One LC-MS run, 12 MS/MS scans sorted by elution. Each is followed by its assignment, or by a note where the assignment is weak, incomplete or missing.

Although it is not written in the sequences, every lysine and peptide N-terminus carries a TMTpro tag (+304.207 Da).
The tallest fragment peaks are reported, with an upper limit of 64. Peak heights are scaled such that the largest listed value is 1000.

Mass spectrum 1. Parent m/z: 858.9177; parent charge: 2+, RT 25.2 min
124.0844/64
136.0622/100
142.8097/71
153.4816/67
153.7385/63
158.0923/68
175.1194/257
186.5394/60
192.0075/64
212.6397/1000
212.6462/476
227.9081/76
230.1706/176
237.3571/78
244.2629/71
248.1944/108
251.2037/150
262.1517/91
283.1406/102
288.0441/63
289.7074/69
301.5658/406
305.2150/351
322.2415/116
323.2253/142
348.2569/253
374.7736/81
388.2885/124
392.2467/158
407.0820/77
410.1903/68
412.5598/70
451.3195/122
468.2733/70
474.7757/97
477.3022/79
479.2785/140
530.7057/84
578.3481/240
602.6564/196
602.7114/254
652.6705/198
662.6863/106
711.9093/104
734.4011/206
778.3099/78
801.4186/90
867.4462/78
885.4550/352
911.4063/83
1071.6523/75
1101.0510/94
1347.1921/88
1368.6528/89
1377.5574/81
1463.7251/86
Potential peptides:
1. SSVSS[Phospho]PANLNNSR, probability 85%
2. SSVS[Phospho]SPANLNNSR, probability 10%
Same sequence; the site is what is uncertain.
Mods: phosphorylation on S5 | Matched intensity: 25%
Ion assignments for the leading candidate: [(158.0923, "y1-NH3"), (175.1194, "y1"), (262.1517, "y2"), (283.1406, "internal PAN"), (305.2150, "whole tag"), (392.2467, "b1"), (479.2785, "b2"), (578.3481, "b3"), (734.4011, "b5-H3PO4"), (867.4462, "y8-H2O"), (885.4550, "y8")]

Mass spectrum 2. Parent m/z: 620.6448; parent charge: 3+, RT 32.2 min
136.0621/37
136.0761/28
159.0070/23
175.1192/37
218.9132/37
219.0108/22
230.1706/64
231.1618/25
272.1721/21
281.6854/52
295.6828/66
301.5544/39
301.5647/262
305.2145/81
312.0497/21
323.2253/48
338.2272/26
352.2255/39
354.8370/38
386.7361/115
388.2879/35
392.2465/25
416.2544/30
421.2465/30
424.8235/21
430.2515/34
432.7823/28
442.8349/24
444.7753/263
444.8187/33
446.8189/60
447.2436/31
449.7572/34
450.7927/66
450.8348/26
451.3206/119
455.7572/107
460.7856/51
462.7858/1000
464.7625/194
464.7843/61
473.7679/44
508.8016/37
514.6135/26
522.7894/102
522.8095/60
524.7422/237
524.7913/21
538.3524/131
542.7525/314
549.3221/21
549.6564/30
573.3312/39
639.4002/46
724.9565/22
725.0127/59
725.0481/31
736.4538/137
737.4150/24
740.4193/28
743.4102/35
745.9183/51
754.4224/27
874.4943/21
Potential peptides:
1. REIS[Phospho]SS[Phospho]PTSK, probability 85%
2. REISS[Phospho]S[Phospho]PTSK, probability 5%
Same sequence; the site is what is uncertain.
Mods: phosphorylation on S4 and phosphorylation on S6 | Matched intensity: 17%
Ion assignments for the leading candidate: [(231.1618, "b1++"), (295.6828, "b2++"), (305.2145, "whole tag"), (352.2255, "b3++"), (386.7361, "b4-H3PO4++"), (430.2515, "b5-H3PO4++"), (451.3206, "y1"), (538.3524, "y2"), (573.3312, "b2-NH3"), (639.4002, "y3"), (736.4538, "y4")]

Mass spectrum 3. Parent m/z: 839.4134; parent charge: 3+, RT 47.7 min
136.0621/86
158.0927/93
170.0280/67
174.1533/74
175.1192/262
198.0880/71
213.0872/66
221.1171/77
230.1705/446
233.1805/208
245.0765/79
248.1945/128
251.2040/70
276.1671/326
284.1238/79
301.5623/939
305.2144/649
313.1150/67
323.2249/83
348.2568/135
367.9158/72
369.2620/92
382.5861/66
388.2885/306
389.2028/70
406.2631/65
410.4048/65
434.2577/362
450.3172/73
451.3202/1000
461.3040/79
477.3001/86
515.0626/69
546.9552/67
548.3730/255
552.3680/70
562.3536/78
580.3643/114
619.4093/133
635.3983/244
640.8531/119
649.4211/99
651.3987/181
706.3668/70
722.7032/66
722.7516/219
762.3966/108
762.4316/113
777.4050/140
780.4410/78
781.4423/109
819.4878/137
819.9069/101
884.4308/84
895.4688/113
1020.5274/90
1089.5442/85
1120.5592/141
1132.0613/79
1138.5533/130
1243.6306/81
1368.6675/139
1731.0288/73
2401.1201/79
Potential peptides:
1. KETES[Phospho]DQDDEAEK, probability 65%
2. KET[Phospho]ESDQDDEAEK, probability 30%
Same sequence; the site is what is uncertain.
Ion assignments for the leading candidate: [(305.2144, "whole tag"), (369.2620, "b1++"), (451.3202, "y1"), (562.3536, "y2-H2O"), (580.3643, "y2"), (640.8531, "b6-H3PO4++"), (651.3987, "y3"), (762.3966, "b8-H3PO4++"), (762.4316, "y4-H2O"), (780.4410, "y4"), (819.9069, "b9-H3PO4++"), (884.4308, "b10-H3PO4++"), (895.4688, "y5"), (1138.5533, "y7")]

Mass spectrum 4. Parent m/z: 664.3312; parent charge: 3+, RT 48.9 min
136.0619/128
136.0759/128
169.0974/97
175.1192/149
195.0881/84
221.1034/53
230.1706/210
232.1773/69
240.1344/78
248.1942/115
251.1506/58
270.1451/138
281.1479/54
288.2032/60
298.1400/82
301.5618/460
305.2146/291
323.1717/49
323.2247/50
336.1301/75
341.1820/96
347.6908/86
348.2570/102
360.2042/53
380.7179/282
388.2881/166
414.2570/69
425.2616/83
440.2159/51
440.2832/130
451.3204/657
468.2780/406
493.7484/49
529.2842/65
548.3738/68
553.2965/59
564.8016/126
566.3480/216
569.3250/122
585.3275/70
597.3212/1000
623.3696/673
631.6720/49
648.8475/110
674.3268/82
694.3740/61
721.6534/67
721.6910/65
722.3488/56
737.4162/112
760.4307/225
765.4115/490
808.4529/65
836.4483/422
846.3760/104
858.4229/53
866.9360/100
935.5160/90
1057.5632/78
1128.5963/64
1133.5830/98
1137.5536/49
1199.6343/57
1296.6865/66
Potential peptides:
1. YEPAAVS[Phospho]EHGDK, probability 99%
Mods: phosphorylation on S7 | Matched intensity: 67% | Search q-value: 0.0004
Ion assignments: [(136.0759, "imm. Y"), (169.0974, "internal PA"), (195.0881, "internal HG"), (240.1344, "internal PAA"), (298.1400, "internal EPA"), (305.2146, "whole tag"), (380.7179, "y4++"), (440.2832, "a1"), (451.3204, "y1"), (468.2780, "b1"), (529.2842, "y7-H3PO4++"), (564.8016, "y8-H3PO4++"), (566.3480, "y2"), (569.3250, "a2"), (597.3212, "b2"), (623.3696, "y3"), (631.6720, "p-H3PO4+++"), (648.8475, "y10-H3PO4++"), (694.3740, "b3"), (737.4162, "a4"), (760.4307, "y4"), (765.4115, "b4"), (808.4529, "a5"), (836.4483, "b5"), (935.5160, "b6"), (1057.5632, "y7-H3PO4"), (1128.5963, "y8-H3PO4"), (1133.5830, "b8-H3PO4"), (1199.6343, "y9-H3PO4"), (1296.6865, "y10-H3PO4")]

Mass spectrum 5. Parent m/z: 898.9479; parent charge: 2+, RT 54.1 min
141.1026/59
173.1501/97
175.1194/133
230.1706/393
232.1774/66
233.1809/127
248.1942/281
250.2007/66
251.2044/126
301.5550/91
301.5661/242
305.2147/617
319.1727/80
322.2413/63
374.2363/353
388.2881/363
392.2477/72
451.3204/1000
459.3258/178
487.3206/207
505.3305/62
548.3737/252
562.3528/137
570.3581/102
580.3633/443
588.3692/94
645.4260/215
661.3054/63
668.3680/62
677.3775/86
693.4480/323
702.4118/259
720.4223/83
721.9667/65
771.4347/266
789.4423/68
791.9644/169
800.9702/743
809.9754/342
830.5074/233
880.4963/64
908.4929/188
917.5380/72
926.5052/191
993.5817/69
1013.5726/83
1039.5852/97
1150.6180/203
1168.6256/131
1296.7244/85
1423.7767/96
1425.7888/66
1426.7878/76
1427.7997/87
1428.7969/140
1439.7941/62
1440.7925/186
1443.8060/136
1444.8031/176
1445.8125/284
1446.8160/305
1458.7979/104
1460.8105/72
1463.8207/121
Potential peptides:
1. SLT[Phospho]NS[Phospho]HLEK, probability 95%
Mods: phosphorylation on T3 and phosphorylation on S5 | Matched intensity: 30% | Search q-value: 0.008
Ion assignments: [(305.2147, "whole tag"), (392.2477, "b1"), (451.3204, "y1"), (487.3206, "b2-H2O"), (505.3305, "b2"), (562.3528, "y2-H2O"), (580.3633, "y2"), (588.3692, "b3-H3PO4"), (693.4480, "y3"), (702.4118, "b4-H3PO4"), (830.5074, "y4"), (1013.5726, "y6-H3PO4")]

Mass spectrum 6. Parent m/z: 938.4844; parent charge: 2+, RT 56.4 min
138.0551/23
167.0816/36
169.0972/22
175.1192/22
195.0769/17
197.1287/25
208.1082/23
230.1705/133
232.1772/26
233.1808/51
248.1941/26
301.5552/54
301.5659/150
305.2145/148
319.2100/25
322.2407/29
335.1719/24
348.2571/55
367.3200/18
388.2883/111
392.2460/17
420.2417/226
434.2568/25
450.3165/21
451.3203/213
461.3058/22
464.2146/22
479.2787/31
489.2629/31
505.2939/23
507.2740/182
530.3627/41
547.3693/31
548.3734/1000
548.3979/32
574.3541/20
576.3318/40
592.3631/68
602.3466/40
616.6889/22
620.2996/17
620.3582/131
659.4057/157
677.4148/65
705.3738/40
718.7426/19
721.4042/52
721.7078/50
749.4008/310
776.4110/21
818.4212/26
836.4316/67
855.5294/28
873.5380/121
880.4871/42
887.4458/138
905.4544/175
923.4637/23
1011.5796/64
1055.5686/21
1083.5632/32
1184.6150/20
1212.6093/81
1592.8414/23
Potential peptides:
1. DSLESS[Phospho]PVEPK, probability 99%
Mods: phosphorylation on S6 | Matched intensity: 65% | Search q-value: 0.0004
Ion assignments: [(197.1287, "internal PV"), (305.2145, "whole tag"), (392.2460, "a1"), (420.2417, "b1"), (451.3203, "y1"), (479.2787, "a2"), (489.2629, "b2-H2O"), (507.2740, "b2"), (530.3627, "y2-H2O"), (548.3734, "y2"), (592.3631, "a3"), (602.3466, "b3-H2O"), (620.2996, "y8-NH3++"), (620.3582, "b3"), (659.4057, "y3-H2O"), (677.4148, "y3"), (721.4042, "a4"), (749.4008, "b4"), (818.4212, "b5-H2O"), (836.4316, "b5"), (855.5294, "y5-H2O"), (873.5380, "y5"), (905.4544, "b6-H3PO4")]

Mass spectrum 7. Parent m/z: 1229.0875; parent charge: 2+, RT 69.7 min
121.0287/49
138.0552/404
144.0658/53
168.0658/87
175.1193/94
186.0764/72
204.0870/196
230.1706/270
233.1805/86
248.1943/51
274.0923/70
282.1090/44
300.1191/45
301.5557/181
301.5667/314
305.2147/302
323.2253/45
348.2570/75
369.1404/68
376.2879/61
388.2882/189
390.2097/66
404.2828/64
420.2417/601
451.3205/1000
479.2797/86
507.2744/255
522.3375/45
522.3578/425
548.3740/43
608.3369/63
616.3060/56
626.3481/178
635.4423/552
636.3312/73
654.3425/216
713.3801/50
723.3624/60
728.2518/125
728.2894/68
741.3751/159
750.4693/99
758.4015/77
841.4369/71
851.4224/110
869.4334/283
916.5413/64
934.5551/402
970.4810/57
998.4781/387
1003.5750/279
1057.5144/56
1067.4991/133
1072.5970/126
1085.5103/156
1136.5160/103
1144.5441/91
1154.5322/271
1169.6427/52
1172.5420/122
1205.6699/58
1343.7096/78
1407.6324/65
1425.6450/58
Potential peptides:
1. DSFSQESSPSS[Phospho]PSDLAK, probability 90%
Mods: phosphorylation on S11 | Matched intensity: 66%
Ion assignments: [(282.1090, "internal PSD-H2O"), (300.1191, "internal PSD"), (305.2147, "whole tag"), (420.2417, "b1"), (451.3205, "y1"), (479.2797, "a2"), (507.2744, "b2"), (522.3578, "y2"), (626.3481, "a3"), (635.4423, "y3"), (636.3312, "b3-H2O"), (654.3425, "b3"), (713.3801, "a4"), (723.3624, "b4-H2O"), (741.3751, "b4"), (750.4693, "y4"), (841.4369, "a5"), (851.4224, "b5-H2O"), (869.4334, "b5"), (916.5413, "y6-H2O"), (934.5551, "y6"), (970.4810, "y16-H3PO4++"), (998.4781, "b6"), (1003.5750, "y7-H3PO4"), (1057.5144, "a7"), (1067.4991, "b7-H2O"), (1085.5103, "b7"), (1144.5441, "a8"), (1154.5322, "b8-H2O"), (1172.5420, "b8"), (1425.6450, "b11-H3PO4")]

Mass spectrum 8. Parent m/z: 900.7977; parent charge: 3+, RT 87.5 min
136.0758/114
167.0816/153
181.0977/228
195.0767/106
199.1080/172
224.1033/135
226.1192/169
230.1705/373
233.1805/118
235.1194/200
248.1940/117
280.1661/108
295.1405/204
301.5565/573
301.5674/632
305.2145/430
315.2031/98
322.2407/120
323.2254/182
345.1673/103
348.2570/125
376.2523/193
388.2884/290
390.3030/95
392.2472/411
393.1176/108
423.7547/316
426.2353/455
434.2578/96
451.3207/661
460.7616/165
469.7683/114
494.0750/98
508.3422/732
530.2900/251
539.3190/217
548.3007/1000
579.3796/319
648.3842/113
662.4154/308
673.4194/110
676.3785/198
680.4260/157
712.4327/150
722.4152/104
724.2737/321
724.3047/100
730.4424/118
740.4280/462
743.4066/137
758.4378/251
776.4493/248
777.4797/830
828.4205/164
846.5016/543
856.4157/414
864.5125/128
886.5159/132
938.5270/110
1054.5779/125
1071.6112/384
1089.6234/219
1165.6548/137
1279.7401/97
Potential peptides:
1. SSS[Phospho]PLPTVQLHPQS[Phospho]PTAGK, probability 65%
2. SSS[Phospho]PLPT[Phospho]VQLHPQSPTAGK, probability 25%
3. SS[Phospho]SPLPTVQLHPQS[Phospho]PTAGK, probability 5%
Same sequence; the site is what is uncertain.
Ion assignments for the leading candidate: [(305.2145, "whole tag"), (392.2472, "b1"), (393.1176, "internal PQS[Phospho]"), (423.7547, "y6-H3PO4++"), (426.2353, "internal PTVQ"), (451.3207, "y1"), (508.3422, "y2"), (539.3190, "internal PTVQL"), (548.3007, "b3-H3PO4"), (579.3796, "y3"), (662.4154, "y4-H2O"), (676.3785, "internal PTVQLH"), (680.4260, "y4"), (758.4378, "b5-H3PO4"), (777.4797, "y5"), (828.4205, "a5"), (846.5016, "y6-H3PO4"), (856.4157, "b5"), (1071.6112, "y8-H3PO4")]

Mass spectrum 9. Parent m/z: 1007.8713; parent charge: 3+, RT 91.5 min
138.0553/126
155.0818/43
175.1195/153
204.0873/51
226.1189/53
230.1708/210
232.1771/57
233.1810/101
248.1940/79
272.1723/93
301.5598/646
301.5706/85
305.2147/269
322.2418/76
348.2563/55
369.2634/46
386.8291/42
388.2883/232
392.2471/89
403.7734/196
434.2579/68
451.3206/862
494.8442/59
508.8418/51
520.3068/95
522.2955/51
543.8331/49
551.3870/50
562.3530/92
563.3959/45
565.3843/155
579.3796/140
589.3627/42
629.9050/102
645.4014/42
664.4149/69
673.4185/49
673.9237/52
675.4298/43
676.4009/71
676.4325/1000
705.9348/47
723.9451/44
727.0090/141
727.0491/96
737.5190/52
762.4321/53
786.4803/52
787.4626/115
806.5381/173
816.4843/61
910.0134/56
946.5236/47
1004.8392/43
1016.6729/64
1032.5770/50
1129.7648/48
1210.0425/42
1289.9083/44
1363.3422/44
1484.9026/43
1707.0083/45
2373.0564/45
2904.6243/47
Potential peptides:
1. KS[Phospho]PLIESTANMENNQPQK, probability 99%
Mods: phosphorylation on S2 | Matched intensity: 51%
Ion assignments: [(226.1189, "internal QP"), (305.2147, "whole tag"), (369.2634, "b1++"), (403.7734, "b2-H3PO4++"), (451.3206, "y1"), (508.8418, "b4-H3PO4++"), (562.3530, "y2-NH3"), (565.3843, "b5-H3PO4++"), (579.3796, "y2"), (629.9050, "b6-H3PO4++"), (673.4185, "b7-H3PO4++"), (673.9237, "b7-H3PO4++ isotope"), (676.4325, "y3"), (723.9451, "b8-H3PO4++"), (737.5190, "b1"), (786.4803, "y4-H2O"), (787.4626, "y4-NH3"), (806.5381, "b2-H3PO4"), (816.4843, "b10-H3PO4++"), (946.5236, "b12-H3PO4++"), (1016.6729, "b4-H3PO4"), (1032.5770, "y6"), (1129.7648, "b5-H3PO4")]

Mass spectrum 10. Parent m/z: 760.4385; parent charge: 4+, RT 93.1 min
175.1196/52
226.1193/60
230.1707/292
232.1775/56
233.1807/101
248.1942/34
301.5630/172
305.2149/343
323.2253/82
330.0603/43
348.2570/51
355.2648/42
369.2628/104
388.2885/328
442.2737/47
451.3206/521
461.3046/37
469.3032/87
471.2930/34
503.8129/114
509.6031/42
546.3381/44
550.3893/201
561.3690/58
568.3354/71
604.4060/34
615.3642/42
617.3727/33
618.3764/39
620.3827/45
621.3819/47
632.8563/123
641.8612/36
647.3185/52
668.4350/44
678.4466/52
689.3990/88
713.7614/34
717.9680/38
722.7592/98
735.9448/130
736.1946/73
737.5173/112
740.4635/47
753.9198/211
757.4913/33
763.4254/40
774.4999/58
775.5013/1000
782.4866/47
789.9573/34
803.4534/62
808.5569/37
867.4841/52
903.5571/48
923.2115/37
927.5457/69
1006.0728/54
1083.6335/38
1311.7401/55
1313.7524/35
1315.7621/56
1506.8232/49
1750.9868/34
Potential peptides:
1. KAES[Phospho]EELEVQKPQVK, probability 99%
Mods: phosphorylation on S4 | Matched intensity: 61% | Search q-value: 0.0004
Ion assignments: [(226.1193, "internal PQ"), (305.2149, "whole tag"), (369.2628, "b1++"), (451.3206, "y1"), (469.3032, "b3++"), (503.8129, "b4-H3PO4++"), (550.3893, "y2"), (561.3690, "internal QK"), (568.3354, "b5-H3PO4++"), (604.4060, "y5++"), (632.8563, "b6-H3PO4++"), (668.4350, "y6++"), (678.4466, "y3"), (689.3990, "b7-H3PO4++"), (717.9680, "y7++"), (735.9448, "p-H3PO4++++"), (736.1946, "p-H3PO4++++ isotope"), (737.5173, "b1"), (753.9198, "b8-H3PO4++"), (757.4913, "y4-H2O"), (775.5013, "y4"), (782.4866, "y8++"), (803.4534, "b9-H3PO4++"), (808.5569, "b2"), (867.4841, "b10-H3PO4++"), (903.5571, "y10++"), (1083.6335, "b11-H3PO4++"), (1506.8232, "b8-H3PO4")]

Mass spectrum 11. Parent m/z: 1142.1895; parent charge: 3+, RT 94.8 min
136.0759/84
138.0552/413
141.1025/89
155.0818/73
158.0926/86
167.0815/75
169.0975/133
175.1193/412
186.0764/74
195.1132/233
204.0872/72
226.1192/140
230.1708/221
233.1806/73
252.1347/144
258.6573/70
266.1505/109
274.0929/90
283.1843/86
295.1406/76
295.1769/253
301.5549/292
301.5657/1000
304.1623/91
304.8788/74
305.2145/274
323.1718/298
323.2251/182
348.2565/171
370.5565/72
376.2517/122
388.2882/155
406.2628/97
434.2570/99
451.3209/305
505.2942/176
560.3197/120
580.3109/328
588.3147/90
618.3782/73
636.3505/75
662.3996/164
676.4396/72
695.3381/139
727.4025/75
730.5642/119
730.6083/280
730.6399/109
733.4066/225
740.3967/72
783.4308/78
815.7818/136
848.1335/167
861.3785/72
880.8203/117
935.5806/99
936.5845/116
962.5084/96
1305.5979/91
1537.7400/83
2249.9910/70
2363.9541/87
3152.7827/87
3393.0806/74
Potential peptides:
1. AEIDSHSFGEKNST[Phospho]LS[Phospho]EEDYIER, probability 15%
2. AEIDSHSFGEKNS[Phospho]TLS[Phospho]EEDYIER, probability 15%
3. AEIDS[Phospho]HS[Phospho]FGEKNSTLSEEDYIER, probability 10%
4. AEIDSHSFGEKNS[Phospho]T[Phospho]LSEEDYIER, probability 10%
Same sequence; the site is what is uncertain.
Ion assignments for the leading candidate: [(136.0759, "imm. Y"), (158.0926, "y1-NH3"), (175.1193, "y1"), (304.1623, "y2"), (305.2145, "whole tag"), (348.2565, "a1"), (376.2517, "b1"), (505.2942, "b2"), (580.3109, "y4"), (618.3782, "b3"), (695.3381, "y5"), (733.4066, "b4"), (962.5084, "b12++")]

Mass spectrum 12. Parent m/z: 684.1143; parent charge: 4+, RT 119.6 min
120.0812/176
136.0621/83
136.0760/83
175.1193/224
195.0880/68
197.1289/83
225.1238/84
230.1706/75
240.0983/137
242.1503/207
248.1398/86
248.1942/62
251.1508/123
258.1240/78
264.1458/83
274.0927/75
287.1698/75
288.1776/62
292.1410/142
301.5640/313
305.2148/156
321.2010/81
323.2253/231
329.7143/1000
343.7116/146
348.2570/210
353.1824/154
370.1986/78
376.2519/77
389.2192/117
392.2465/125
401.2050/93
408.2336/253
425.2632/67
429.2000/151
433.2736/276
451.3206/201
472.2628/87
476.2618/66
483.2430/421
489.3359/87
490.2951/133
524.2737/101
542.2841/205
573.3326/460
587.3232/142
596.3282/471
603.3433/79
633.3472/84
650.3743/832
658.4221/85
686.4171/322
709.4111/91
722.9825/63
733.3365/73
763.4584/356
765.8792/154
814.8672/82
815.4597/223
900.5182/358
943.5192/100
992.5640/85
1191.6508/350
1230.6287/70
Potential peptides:
1. QGT[Phospho]LEQLQFIPGHHLPQHLR, probability 99%
Mods: phosphorylation on T3 | Matched intensity: 52% | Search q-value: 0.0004
Ion assignments: [(120.0812, "imm. F"), (175.1193, "y1"), (195.0880, "internal GH"), (242.1503, "internal QL"), (251.1508, "internal HL"), (292.1410, "internal PGH"), (305.2148, "whole tag"), (389.2192, "internal LQF"), (408.2336, "y3-NH3"), (425.2632, "y3"), (429.2000, "internal PGHH"), (433.2736, "b1"), (476.2618, "internal HLPQ"), (490.2951, "b2"), (542.2841, "internal PGHHL"), (573.3326, "b3-H3PO4"), (596.3282, "y10++"), (633.3472, "y5-NH3"), (650.3743, "y5"), (686.4171, "b4-H3PO4"), (763.4584, "y6"), (815.4597, "b5-H3PO4"), (900.5182, "y7"), (943.5192, "b6-H3PO4"), (1191.6508, "y10")]

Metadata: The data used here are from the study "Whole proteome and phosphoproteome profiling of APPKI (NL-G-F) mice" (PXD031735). Material from Mus musculus was analysed. Brains lysed, digested, labeled with 16 TMT tags and pooled; basic pH RP fractionation, 95% phosphopeptide enrichment and 5% whole proteome; nano-LC 2.5 h (proteome) or 4 h (phospho) gradient on Q Exactive HF. Conditions of this sample: material: brain. Peptides were generated by digestion with trypsin. Spectra were acquired by HCD fragmentation; the instrument was Q Exactive HF.